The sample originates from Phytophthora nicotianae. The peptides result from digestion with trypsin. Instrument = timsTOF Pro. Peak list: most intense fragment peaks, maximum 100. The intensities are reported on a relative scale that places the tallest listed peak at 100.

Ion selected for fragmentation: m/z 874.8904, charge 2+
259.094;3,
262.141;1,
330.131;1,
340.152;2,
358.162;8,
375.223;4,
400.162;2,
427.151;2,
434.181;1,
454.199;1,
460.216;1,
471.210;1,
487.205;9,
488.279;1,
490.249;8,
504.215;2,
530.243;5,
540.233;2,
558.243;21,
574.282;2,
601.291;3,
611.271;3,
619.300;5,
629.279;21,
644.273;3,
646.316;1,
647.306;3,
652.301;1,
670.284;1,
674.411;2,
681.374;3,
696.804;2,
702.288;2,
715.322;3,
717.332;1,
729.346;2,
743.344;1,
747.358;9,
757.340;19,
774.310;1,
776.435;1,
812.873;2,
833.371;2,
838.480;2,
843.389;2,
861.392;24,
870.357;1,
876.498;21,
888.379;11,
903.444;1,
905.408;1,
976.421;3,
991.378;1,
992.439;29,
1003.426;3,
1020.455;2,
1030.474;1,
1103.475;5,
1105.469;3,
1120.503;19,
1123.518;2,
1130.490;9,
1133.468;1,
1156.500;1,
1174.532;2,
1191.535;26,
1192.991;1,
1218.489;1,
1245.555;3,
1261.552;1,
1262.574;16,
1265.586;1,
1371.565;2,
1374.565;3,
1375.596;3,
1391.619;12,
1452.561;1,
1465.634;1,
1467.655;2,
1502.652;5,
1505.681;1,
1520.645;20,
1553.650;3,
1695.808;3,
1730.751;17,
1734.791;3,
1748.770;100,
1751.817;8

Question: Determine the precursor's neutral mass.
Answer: Evaluating 2 × (m/z − 1.00728) gives 1747.766 Da.

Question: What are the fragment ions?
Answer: y2 = 262.141, y3 = 375.223, y4 = 490.249, y5 = 619.300, y6 = 747.358, y7 = 861.392, y8 = 992.439, y9 = 1120.503, y10 = 1191.535, y11 = 1262.574, y12 = 1391.619, y13 = 1520.645, b3 = 358.162, b4 = 487.205, b5 = 558.243, b6 = 629.279, b7 = 757.340, b8 = 888.379, b10 = 1130.490, b12 = 1374.565, y5-H2O = 601.291, y6-H2O = 729.346, y7-H2O = 843.389, y9-NH3 = 1103.475, y11-NH3 = 1245.555, y13-H2O = 1502.652, b3-H2O = 340.152, b5-H2O = 540.233, b6-H2O = 611.271, precursor = 1748.770, internal EE = 259.094, internal EEA = 330.131

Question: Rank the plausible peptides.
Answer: DLEEAAQMNQEDLDK
Estimated confidence: firm

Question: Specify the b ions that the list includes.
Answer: b3, b4, b5, b6, b7, b8, b10 and b12.

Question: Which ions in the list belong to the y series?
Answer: y2, y3, y4, y5, y6, y7, y8, y9, y10, y11, y12 and y13.

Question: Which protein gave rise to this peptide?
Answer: Major facilitator superfamily (MFS) profile domain-containing protein (L917_04682, W2LNL3), residues 481 to 495; it is shared, with other genes numbering 1.